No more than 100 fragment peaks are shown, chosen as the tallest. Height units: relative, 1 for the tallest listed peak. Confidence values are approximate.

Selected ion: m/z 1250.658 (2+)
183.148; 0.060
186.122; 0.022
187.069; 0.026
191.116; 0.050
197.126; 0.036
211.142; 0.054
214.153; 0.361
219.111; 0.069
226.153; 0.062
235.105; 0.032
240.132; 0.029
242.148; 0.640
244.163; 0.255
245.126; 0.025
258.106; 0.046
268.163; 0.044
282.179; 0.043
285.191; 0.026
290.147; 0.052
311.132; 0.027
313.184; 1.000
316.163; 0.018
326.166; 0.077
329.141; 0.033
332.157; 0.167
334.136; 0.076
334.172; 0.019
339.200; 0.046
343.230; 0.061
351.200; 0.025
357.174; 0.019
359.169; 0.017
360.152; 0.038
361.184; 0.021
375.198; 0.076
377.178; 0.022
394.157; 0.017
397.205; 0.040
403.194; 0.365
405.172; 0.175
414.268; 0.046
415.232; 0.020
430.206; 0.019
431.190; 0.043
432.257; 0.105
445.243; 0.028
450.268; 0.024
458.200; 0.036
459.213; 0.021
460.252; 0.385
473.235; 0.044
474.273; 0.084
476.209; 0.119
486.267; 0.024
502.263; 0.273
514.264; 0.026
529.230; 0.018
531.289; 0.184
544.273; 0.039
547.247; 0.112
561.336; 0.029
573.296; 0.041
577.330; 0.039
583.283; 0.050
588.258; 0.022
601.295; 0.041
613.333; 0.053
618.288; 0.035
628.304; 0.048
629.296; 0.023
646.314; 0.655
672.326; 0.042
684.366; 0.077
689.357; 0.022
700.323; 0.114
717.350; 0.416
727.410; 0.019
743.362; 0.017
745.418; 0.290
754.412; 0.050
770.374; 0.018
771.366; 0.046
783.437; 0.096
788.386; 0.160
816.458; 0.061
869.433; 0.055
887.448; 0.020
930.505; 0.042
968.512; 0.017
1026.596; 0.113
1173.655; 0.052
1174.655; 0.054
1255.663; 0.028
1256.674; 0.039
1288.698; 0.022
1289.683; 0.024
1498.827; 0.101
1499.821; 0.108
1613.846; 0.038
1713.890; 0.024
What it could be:
1. [Carbamidomethyl]-IAAFADAAVDPIDFPLAPAYAVPK	moderate
Precursor neutral mass: 2499.301 Da
Identified fragments:
m/z 183.148: internal PI-CO
m/z 187.069: internal AD
m/z 191.116: internal AF-CO
m/z 197.126: internal VP
m/z 211.142: internal PI
m/z 214.153: a2
m/z 219.111: internal AF
m/z 226.153: y2-H2O
m/z 235.105: internal AY
m/z 240.132: internal APA
m/z 242.148: b2
m/z 244.163: y2
m/z 245.126: internal FP
m/z 258.106: internal ADA
m/z 268.163: internal AVP
m/z 282.179: internal PLA
m/z 285.191: a3
m/z 290.147: internal AAF
m/z 313.184: b3
m/z 326.166: internal DPI
m/z 329.141: internal ADAA
m/z 332.157: internal PAY
m/z 334.136: internal FAD
m/z 334.172: internal YAV
m/z 343.230: y3
m/z 357.174: internal DAAV
m/z 360.152: internal DFP
m/z 361.184: internal AAFA
m/z 403.194: internal APAY
m/z 405.172: internal AFAD
m/z 414.268: y4
m/z 432.257: a4
m/z 450.268: internal PLAPA
m/z 460.252: b4
m/z 473.235: internal PIDF
m/z 502.263: internal PAYAV
m/z 531.289: b5
m/z 577.330: y5
m/z 613.333: internal PLAPAY
m/z 628.304: b6-H2O
m/z 646.314: b6
m/z 689.357: a7
m/z 717.350: b7
m/z 745.418: y7
m/z 770.374: b8-H2O
m/z 788.386: b8
m/z 816.458: y8
m/z 887.448: b9
m/z 1026.596: y10
m/z 1173.655: y11
m/z 1174.655: y11 isotope
m/z 1498.827: y14
m/z 1499.821: y14 isotope
m/z 1613.846: y15

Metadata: Enzyme: trypsin. Dissociation method: HCD.